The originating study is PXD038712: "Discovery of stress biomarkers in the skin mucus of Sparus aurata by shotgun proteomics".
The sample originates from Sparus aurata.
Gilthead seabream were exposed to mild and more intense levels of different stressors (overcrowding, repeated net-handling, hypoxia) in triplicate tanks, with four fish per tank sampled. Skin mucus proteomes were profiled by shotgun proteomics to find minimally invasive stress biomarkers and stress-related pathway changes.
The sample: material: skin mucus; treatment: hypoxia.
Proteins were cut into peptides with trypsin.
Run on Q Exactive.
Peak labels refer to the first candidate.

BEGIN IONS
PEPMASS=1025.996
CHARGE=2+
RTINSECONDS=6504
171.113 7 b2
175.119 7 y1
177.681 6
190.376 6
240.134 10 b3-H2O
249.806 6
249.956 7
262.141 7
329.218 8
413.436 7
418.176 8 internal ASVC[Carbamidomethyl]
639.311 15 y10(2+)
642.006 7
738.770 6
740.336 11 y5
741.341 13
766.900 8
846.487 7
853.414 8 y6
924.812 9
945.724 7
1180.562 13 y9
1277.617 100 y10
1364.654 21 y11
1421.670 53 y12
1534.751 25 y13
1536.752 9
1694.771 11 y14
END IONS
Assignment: VASVC[Carbamidomethyl]LGSPPETISWEYR (0.99)
Calculated mass: 2049.9830 Da; Matched intensity: 72%; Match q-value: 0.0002; Species: Sparus aurata; Precursor neutral mass: 2049.977 Da; Order not fixed by the main ion series: V1-A2, S3-V4, P10-T12, S14-Y17